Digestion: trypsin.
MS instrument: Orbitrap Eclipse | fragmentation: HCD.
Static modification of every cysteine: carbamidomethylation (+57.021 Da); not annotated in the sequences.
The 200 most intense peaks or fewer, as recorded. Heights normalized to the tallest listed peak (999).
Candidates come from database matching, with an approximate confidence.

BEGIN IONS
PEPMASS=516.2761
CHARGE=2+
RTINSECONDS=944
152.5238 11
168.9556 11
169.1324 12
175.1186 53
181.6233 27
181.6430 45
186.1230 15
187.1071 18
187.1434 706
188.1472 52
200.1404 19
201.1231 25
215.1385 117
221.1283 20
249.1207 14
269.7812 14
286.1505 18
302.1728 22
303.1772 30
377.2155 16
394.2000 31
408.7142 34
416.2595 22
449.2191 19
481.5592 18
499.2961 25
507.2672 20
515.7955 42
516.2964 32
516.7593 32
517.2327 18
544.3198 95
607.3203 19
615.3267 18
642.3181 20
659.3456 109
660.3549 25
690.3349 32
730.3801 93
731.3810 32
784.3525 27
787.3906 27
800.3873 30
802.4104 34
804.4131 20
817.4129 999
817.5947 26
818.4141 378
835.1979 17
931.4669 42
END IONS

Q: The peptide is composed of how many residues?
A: It has 9 residues.

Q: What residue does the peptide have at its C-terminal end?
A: Arginine, i.e. R.

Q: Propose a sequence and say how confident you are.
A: TISADQIQR
Reliability: high

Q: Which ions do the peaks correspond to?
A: 175.1186 [y1], 187.1434 [a2], 188.1472 [a2 isotope], 201.1231 [int. IS], 215.1385 [b2], 286.1505 [y2-NH3], 302.1728 [b3], 303.1772 [y2], 416.2595 [y3], 507.2672 [precursor-H2O^2+], 544.3198 [y4], 642.3181 [y5-NH3], 659.3456 [y5], 660.3549 [y5 isotope], 730.3801 [y6], 731.3810 [y6 isotope], 800.3873 [y7-NH3], 817.4129 [y7], 818.4141 [y7 isotope]

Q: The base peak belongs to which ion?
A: Peak at m/z 817.4129, assigned y7: the last 7 residues (SADQIQR), charge 1+.

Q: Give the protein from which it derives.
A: Vacuolar zinc transporter ZRC1 (ZRC1, P20107), residues 301 to 309.